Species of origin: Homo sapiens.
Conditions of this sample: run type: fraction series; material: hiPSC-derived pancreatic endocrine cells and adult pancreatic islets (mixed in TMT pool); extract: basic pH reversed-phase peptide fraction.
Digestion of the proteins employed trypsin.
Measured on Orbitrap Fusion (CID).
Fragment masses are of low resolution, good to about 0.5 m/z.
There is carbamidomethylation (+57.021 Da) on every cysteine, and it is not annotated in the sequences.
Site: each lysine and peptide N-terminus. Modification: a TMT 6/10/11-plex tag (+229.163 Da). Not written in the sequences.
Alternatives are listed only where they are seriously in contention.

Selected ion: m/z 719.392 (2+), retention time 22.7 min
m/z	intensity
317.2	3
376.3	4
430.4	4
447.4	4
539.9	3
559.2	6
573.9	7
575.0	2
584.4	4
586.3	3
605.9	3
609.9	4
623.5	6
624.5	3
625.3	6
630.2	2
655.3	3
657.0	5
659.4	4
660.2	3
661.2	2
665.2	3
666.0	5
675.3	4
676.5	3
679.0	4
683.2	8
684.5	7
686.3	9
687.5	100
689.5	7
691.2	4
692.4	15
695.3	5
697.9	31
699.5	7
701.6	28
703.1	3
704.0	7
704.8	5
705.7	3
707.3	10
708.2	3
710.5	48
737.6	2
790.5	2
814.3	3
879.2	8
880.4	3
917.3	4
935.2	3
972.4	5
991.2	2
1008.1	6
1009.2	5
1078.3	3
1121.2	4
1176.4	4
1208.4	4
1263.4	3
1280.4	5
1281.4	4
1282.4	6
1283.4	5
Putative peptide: SIETSSTLQSR (prob. 0.99)
Molecular formula: C56[13C]4H105N16[15N]O23
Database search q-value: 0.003
Protein match: CDK5 regulatory subunit-associated protein 2 (CDK5RAP2, Q96SN8)
Protein positions: 1608-1618
Observed mass: 1436.769 Da
Fragment annotation:
317.2	3	b1
376.3	4	?
430.4	4	?
447.4	4	?
539.9	3	?
559.2	6	b3
573.9	7	?
575.0	2	?
584.4	4	?
586.3	3	?
605.9	3	?
609.9	4	?
623.5	6	?
624.5	3	?
625.3	6	?
630.2	2	?
655.3	3	?
657.0	5	?
659.4	4	?
660.2	3	?
661.2	2	?
665.2	3	?
666.0	5	?
675.3	4	?
676.5	3	?
679.0	4	?
683.2	8	?
684.5	7	?
686.3	9	?
687.5	100	?
689.5	7	?
691.2	4	y6
692.4	15	?
695.3	5	?
697.9	31	?
699.5	7	?
701.6	28	?
703.1	3	?
704.0	7	?
704.8	5	?
705.7	3	?
707.3	10	?
708.2	3	?
710.5	48	precursor-18^2
737.6	2	?
790.5	2	?
814.3	3	?
879.2	8	y8
880.4	3	y8+i
917.3	4	b7-18
935.2	3	?
972.4	5	?
991.2	2	?
1008.1	6	?
1009.2	5	?
1078.3	3	?
1121.2	4	?
1176.4	4	b9
1208.4	4	?
1263.4	3	b10
1280.4	5	?
1281.4	4	?
1282.4	6	?
1283.4	5	?